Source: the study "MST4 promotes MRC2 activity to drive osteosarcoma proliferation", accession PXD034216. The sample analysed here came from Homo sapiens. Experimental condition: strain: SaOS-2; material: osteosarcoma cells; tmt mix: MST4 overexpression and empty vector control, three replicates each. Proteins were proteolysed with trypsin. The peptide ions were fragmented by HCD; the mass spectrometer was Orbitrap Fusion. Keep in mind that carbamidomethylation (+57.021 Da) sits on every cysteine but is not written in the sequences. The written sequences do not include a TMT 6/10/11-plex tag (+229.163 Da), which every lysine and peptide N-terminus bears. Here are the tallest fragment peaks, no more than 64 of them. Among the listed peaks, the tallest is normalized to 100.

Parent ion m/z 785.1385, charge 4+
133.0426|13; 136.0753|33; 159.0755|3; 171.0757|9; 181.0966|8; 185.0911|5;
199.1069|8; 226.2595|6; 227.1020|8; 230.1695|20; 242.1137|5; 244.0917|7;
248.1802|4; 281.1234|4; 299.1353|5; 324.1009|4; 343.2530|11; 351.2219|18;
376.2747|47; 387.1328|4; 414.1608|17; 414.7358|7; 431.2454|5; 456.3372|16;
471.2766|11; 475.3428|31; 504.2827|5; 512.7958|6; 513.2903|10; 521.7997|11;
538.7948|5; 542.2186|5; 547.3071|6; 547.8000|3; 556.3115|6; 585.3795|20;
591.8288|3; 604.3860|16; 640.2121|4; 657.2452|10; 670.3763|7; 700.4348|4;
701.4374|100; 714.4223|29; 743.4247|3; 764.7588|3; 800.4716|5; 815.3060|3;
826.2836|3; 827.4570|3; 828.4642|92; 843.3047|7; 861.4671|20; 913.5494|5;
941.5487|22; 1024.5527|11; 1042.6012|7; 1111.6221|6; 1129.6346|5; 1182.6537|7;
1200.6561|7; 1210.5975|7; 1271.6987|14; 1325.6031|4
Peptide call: IIEENITSAAPSNDQDGEYCPEVK, 99%
Mods: only the fixed ones
Chemical formula: C128[13C]8H215N31[15N]2O49S
Monoisotopic mass: 3136.5276 Da
Precursor error: -0.9 ppm
Matched intensity: 79%
Bonds covered: 16 of 23
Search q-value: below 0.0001
Neutral mass: 3136.525 Da
Stretches of unproven order: P11-D16, G17-Y19
Fragment assignments: {"133.0426": "immonium C(cam)", "136.0753": "immonium Y", "159.0755": "int. SA", "185.0911": "int. PS", "199.1069": "int. PE-CO", "227.1020": "int. PE", "230.1695": "tag ion", "244.0917": "int. EN", "281.1234": "int. PSN-H2O", "299.1353": "int. PSN", "324.1009": "int. YC", "343.2530": "b1", "351.2219": "y4(2+)", "376.2747": "y1", "387.1328": "int. CPE", "414.1608": "int. PSND", "456.3372": "b2", "475.3428": "y2", "542.2186": "int. PSNDQ", "585.3795": "b3", "604.3860": "y3", "657.2452": "int. PSNDQD", "701.4374": "y4", "714.4223": "b4", "800.4716": "a5", "828.4642": "b5", "861.4671": "y5", "913.5494": "a6", "941.5487": "b6", "1042.6012": "b7", "1111.6221": "b8-H2O", "1129.6346": "b8", "1182.6537": "b9-H2O", "1200.6561": "b9", "1210.5975": "y8", "1271.6987": "b10"}